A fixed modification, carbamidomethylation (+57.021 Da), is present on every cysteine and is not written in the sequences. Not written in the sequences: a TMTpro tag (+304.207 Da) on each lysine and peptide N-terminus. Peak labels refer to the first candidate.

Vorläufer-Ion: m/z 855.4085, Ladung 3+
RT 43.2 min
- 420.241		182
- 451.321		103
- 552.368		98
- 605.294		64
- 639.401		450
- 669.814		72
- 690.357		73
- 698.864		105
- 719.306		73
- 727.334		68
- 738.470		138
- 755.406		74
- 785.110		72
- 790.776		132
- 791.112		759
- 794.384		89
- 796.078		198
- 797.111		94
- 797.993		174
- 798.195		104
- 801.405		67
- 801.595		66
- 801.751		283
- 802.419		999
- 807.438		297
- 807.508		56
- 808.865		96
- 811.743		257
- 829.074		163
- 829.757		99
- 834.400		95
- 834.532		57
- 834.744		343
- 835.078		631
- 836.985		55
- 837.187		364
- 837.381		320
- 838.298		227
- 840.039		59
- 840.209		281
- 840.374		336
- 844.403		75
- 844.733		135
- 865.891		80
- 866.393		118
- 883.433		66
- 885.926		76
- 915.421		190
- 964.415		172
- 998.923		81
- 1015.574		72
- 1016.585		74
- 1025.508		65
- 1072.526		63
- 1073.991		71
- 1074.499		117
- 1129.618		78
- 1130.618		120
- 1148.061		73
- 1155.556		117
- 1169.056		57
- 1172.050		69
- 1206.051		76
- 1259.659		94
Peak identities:
m/z 639.401: y(3)
m/z 420.241: b(1)
m/z 738.470: y(4)
m/z 451.321: y(1)
m/z 552.368: y(2)
m/z 1129.618: y(7)
m/z 1016.585: y(6) M+1
m/z 1015.574: y(6)
Proposed peptides:
#1 DAHM(+15.99)NS(+79.97)LHENYNVSTK (0.90)
Modifications: oxidation on M4 and phosphorylation on S6; Chemical formula: C93[13C]14H169N26[15N]4O38PS; Intensity explained: 11%; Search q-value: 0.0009; From protein: Uncharacterized protein (PF3D7_1140400, Q8IHW1); Protein's organism: Plasmodium falciparum; Neutral mass: 2563.204 Da; Order not shown by the fragments: A2-E9, Y11-N12

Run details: This one is from Plasmodium falciparum 3D7. The sample: strain: 3D7; material: schizonts; treatment: compound 2 for 2 h then washout for 15 min; extract: phosphopeptides (SMOAC TiO2 and Fe-NTA), high pH reversed-phase fraction; tmt mix: PKG-GFP control, pkg T695A and pkg T695E lines (rapamycin treated), 3 biological x 2 technical replicates; fraction: 4. Protein digestion was performed with trypsin. Instrument: Orbitrap Eclipse (fragmentation by CID).